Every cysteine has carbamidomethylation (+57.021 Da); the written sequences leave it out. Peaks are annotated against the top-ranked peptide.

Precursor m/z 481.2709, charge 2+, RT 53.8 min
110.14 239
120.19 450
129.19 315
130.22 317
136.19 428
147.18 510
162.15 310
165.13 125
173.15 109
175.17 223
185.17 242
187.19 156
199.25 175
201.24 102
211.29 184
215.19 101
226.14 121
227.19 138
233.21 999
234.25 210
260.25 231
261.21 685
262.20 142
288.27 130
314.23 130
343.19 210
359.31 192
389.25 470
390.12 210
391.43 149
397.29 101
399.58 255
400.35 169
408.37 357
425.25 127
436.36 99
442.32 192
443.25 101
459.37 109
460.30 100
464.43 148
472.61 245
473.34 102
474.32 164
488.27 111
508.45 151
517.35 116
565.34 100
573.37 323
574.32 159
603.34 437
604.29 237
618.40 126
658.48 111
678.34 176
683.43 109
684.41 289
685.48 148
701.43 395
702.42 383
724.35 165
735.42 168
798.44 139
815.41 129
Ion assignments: y1-18 = 129.19, Imm-Y = 136.19, y1 = 147.18, a1 = 162.15, a2 = 233.21, y2 = 260.25, b2 = 261.21, y3 = 359.31, b3 = 389.25, p-18(2+) = 472.61, y4 = 474.32, b4 = 488.27, y5 = 573.37, y5 iso1 = 574.32, b5 = 603.34, y6-18 = 683.43, b6-18 or y6-17 = 684.41, y6 = 701.43, b7-17 = 798.44, b7 = 815.41
Possible peptides:
  [+26.0157]-YAQVDVIK, 0.85
Mods: an acetaldehyde adduct on the N-terminus
Calculated monoisotopic mass: 960.5280 Da
Precursor mass error: -0.8 ppm
Neutral mass: 960.527 Da
Order taken from the database: Y1-A2

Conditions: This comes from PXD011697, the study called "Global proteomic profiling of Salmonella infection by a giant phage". Digestion was done with trypsin. Spectrometer: Orbitrap Fusion Lumos. Expect fragment mass errors of up to 0.5 m/z.